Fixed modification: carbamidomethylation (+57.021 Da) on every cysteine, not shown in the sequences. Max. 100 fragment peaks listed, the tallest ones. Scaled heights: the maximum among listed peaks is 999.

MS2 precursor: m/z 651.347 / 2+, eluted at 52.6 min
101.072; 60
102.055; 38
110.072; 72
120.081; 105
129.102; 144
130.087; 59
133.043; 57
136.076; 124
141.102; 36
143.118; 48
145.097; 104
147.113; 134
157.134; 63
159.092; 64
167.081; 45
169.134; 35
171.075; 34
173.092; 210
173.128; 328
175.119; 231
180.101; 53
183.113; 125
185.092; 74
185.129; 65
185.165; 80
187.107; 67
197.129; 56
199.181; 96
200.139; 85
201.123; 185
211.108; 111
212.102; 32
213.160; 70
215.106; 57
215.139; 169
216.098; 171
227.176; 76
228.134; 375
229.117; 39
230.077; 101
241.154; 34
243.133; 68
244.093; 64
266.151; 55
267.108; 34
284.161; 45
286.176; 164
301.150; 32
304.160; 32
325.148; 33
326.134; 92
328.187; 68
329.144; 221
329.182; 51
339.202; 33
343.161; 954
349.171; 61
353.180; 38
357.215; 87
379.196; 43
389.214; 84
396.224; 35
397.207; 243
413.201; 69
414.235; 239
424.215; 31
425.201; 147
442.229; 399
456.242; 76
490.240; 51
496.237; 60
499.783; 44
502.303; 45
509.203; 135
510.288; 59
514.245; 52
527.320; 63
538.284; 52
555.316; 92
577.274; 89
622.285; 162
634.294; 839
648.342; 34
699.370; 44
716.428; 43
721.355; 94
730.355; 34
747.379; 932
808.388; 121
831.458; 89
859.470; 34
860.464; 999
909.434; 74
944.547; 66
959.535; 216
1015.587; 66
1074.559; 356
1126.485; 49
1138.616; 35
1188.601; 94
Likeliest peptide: LNDVILGSWER
Chance of being right: 0.99
Chemical formula: C58H92N16O18 | Monoisotopic mass: 1300.6776 Da | Cleavages seen: 10 of 10 | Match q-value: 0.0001 | Protein's organism: Psylliodes chrysocephalus | Observed mass: 1300.679 Da | Order taken from the database: none
Fragment ions:
imm E 102.055
imm W 159.092
y1 175.119
int(VI-28) 185.165
int(IL-28) 199.181
a2 200.139
b2-17 211.108
int(VI) 213.160
int(IL) 227.176
b2 228.134
int(ND) 230.077
y2 304.160
b3-18 325.148
b3-17 326.134
int(DVI) 328.187
int(NDV) 329.144
b3 343.161
a4 414.235
b4-18 424.215
b4-17 425.201
b4 442.229
y3 490.240
a5 527.320
b5-17 538.284
b5 555.316
y4 577.274
y5 634.294
y6-17 730.355
y6 747.379
y7 860.464
y8 959.535
y9 1074.559
y10 1188.601
Apparently also in the isolation window: SLPSVETLGCTSVICSDK (3+, m/z 651.65): y1 147.113, b2 201.123, y3 349.171, y4 509.203, y5 622.285, y6 721.355, y7 808.388, y8 909.434, y10 1126.485

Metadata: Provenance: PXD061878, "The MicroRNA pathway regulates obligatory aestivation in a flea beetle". The biological material was derived from Psylliodes chrysocephalus. Recorded for this sample: material: whole body, adult females (pool of 4). Protein digestion was performed with trypsin. Spectra were recorded on Q Exactive using HCD fragmentation.